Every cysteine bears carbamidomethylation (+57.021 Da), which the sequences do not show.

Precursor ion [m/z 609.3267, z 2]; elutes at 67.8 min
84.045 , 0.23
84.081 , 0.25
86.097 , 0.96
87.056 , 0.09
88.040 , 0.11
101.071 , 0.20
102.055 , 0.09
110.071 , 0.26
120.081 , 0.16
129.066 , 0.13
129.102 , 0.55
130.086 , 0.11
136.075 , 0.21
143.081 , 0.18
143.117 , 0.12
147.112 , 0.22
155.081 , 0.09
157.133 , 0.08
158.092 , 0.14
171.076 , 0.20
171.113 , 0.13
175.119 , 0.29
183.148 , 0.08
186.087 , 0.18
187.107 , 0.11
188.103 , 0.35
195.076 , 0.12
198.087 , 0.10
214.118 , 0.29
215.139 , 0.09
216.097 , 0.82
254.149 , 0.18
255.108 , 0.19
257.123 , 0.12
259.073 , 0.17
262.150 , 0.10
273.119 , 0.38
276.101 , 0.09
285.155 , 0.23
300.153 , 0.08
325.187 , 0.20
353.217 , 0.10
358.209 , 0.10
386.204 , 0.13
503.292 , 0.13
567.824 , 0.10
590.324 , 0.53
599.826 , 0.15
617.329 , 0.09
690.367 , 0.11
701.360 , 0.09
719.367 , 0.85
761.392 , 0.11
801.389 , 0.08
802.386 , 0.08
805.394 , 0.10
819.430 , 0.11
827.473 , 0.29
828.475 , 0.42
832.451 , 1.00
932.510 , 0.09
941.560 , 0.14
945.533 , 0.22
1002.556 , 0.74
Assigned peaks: 175.119: y(1) +R; 262.150: y(2) +S; 503.292: y(4) +QL; 590.324: y(5) +S; 719.367: y(6) +E; 832.451: y(7) +L; 945.533: y(8) +L; 1002.556: y(9) +G; 216.097: b(2) +NT; 273.119: b(3) +G; 386.204: b(4) +L; 158.092: y(1)-NH3; 358.209: y(3)-NH3; 701.360: y(6)-H2O; 198.087: b(2)-H2O; 255.108: b(3)-H2O; 87.056: a(1); 188.103: a(2); 143.117: internal GL-CO; 171.113: internal GL; 84.045: imm(E-H2O); 86.097: imm(L/I); 101.071: imm(Q); 102.055: imm(E)
Rank 1: NTGLLESQLSR
Confidence: 99%
Calculated monoisotopic mass: 1216.6412 Da | Share of listed intensity explained: 55% | Bonds covered: 8 of 10 | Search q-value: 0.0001 | Source protein: TNF receptor-associated factor 3 (Traf3, Q60803) | Position in protein: 376-386 | Residues whose order the peaks leave open: N1-T2, Q8-L9

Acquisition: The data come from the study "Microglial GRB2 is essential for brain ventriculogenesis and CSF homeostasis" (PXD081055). The biological material was derived from Mus musculus. The sample: material: whole brain; genotype: microglia-specific Grb2 knockout (Cx3cr1-Cre Grb2 fl/fl); health: hydrocephalus. Proteins were proteolysed with trypsin. Which instrument and fragmentation? Q Exactive Plus and HCD.